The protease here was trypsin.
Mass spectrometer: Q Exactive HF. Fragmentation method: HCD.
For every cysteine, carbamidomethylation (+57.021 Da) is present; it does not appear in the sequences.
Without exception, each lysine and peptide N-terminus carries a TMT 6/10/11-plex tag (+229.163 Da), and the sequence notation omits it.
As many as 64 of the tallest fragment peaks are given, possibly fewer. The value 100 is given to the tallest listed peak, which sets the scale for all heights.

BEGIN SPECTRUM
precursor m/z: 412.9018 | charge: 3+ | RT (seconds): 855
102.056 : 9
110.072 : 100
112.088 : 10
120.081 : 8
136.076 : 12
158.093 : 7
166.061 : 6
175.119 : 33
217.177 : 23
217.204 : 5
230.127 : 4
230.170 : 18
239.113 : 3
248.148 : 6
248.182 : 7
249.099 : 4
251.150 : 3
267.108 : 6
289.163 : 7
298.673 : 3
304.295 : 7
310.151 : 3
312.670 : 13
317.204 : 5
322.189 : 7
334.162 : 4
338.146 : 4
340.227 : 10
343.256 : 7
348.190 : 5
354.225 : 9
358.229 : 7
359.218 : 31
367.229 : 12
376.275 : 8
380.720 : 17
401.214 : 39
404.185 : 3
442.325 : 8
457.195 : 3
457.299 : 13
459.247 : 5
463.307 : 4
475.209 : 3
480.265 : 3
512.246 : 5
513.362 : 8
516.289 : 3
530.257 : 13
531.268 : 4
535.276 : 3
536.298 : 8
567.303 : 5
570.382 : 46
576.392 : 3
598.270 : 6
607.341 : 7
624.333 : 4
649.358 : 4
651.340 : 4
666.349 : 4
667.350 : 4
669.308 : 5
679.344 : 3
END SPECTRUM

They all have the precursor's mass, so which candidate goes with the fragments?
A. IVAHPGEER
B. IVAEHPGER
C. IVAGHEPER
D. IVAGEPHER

Candidate C, IVAGHEPER.

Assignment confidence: 99%
Peak identities: Imm-E at 102.056, Imm-H at 110.072, Imm-R-NH3 at 112.088, y1-NH3 at 158.093, y1 at 175.119, whole tag at 230.170, int. HE-CO at 239.113, int. HE-H2O at 249.099, int. HE at 267.108, y5++ at 334.162, b1 at 343.256, b5++ at 354.225, y3 at 401.214, b2 at 442.325, y4-H2O at 512.246, b3 at 513.362, y4 at 530.257, b4 at 570.382